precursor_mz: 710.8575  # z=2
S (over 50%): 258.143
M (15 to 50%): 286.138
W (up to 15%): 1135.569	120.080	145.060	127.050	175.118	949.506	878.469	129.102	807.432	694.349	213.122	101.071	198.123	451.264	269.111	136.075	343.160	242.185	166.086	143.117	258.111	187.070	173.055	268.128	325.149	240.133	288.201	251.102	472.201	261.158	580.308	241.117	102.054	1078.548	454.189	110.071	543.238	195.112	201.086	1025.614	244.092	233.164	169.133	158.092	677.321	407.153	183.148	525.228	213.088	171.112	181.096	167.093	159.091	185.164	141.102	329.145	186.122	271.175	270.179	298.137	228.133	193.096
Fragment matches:
175.12  y1
288.20  y2
451.26  y3
580.31  y4
694.35  y5
807.43  y6
878.47  y7
949.51  y8
1078.55  y9
1135.57  y10
173.06  b1
286.14  b2
343.16  b3
472.20  b4
543.24  b5
158.09  y1-NH3
271.18  y2-NH3
677.32  y5-NH3
268.13  b2-H2O
325.15  b3-H2O
454.19  b4-H2O
525.23  b5-H2O
145.06  a1
258.14  a2
143.12  int(LG-CO)
171.11  int(LG)
187.07  int(GE)
201.09  int(EA)
228.13  int(LN)
244.09  int(NE)
329.15  int(GEAA)
407.15  int(NEY)
102.05  Imm-E
136.08  Imm-Y
Rank 1: (cam)-DLGEAALNEYLR
ID confidence: medium
Other contenders: D(cam)LGEAALNEYLR (very low)
Positional isomers that this scan does not fully resolve.

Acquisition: Sample conditions: genotype: wild type. The digest was prepared with trypsin. The peptide ions were fragmented by HCD.